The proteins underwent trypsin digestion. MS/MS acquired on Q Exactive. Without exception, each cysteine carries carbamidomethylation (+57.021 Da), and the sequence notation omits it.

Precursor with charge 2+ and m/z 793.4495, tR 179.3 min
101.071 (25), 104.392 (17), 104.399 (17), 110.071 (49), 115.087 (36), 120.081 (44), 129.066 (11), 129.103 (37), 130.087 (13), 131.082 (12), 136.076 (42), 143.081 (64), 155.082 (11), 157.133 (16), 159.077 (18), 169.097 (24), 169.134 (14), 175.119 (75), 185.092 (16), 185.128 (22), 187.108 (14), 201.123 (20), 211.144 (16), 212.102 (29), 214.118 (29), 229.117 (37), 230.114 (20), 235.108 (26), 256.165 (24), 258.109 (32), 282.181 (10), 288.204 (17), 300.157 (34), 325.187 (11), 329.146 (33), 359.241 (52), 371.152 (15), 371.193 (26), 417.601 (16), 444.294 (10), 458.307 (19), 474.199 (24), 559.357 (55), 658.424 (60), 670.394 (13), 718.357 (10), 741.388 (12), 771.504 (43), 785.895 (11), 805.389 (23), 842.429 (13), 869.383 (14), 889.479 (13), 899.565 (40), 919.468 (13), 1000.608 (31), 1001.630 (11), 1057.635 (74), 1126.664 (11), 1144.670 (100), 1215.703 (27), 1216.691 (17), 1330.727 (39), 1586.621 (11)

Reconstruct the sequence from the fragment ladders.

The precursor has m/z 793.4495 and charge 2+, which gives a neutral mass of 1584.884 Da.

The y-ion series, read from the C-terminus, with a start of 19.018 (water plus a proton):
y1 175.119: +156.101 = R
y2 288.204: +113.085 = L/I
y3 359.241: +71.037 = A
y4 458.307: +99.066 = V
y5 559.357: +101.050 = T
y6 658.424: +99.067 = V
y7 771.504: +113.080 = L/I
y8 899.565: +128.061 = Q
y9 1000.608: +101.043 = T
y10 1057.635: +57.027 = G
y11 1144.670: +87.035 = S
y12 1215.703: +71.033 = A
y13 1330.727: +115.024 = D
Interval from the last y ion to the full peptide (MH+): 255.16 = a gap that may be R + V (this step gives no order)

b ladder as read from the N-terminus, with a proton (1.007) as the base:
b2 143.081: +142.074 = possibly A + A
b3 256.165: +113.084 = L/I
b4 371.193: +115.028 = D

The steps fix [142.074 Da]LDASGTQLVTVALR, where a mass stands for residues that they leave open. Leu and Ile weigh the same, so both are written L.

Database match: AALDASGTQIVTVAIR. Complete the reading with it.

The gap of 142.074 is AA, calculated 142.074.
Peptide mass: 1584.884 Da (calculated).

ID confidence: very strong
Assignments:
| m/z | ion |
|---|---|
| 101.071 | imm. Q |
| 115.087 | a2 |
| 131.082 | AS-CO internal |
| 143.081 | b2 |
| 157.133 | AL-CO internal |
| 159.077 | AS internal |
| 175.119 | y1 |
| 185.128 | AL internal |
| 201.123 | VT internal |
| 212.102 | TQ-H2O internal |
| 229.117 | LD internal |
| 230.114 | TQ internal |
| 256.165 | b3 |
| 288.204 | y2 |
| 300.157 | ALD internal |
| 359.241 | y3 |
| 371.193 | b4 |
| 458.307 | y4 |
| 559.357 | y5 |
| 658.424 | y6 |
| 771.504 | y7 |
| 899.565 | y8 |
| 1000.608 | y9 |
| 1057.635 | y10 |
| 1126.664 | y11-H2O |
| 1144.670 | y11 |
| 1215.703 | y12 |
| 1330.727 | y13 |